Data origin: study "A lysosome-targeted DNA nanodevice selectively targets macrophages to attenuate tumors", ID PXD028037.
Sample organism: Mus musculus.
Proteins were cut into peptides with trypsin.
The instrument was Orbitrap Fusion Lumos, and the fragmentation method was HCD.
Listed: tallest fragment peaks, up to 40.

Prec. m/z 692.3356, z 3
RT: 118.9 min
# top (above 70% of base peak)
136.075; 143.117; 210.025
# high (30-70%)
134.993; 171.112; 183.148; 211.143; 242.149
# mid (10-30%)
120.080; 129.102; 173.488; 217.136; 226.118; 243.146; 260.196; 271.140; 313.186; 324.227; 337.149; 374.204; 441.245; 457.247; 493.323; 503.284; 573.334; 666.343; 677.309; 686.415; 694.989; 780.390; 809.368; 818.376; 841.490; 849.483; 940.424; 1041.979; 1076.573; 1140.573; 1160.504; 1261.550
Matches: {"GIAAQPLYTGYC(+57.02)NYENKI": "confident, 99%"}
Modified residues: carbamidomethylation on C12 | Chemical formula: C93H139N23O29S | Calculated monoisotopic mass: 2073.9830 Da | Mass error: +1.0 ppm | Share of listed intensity explained: 57% | Bonds covered: 11 of 17 | Neutral mass: 2073.985 Da
Annotation:
- imm. Y, 136.08
- a2, 143.12
- b2, 171.11
- internal-PL-CO, 183.15
- internal-PL, 211.14
- internal-QP, 226.12
- b3, 242.15
- internal-NK, 243.15
- y2, 260.20
- internal-AAQ, 271.14
- b4, 313.19
- internal-PLY, 374.20
- b5, 441.25
- y4, 503.28
- y5, 666.34
- y6, 780.39
- y13-NH3++, 809.37
- y7, 940.42
- y9, 1160.50
- y10, 1261.55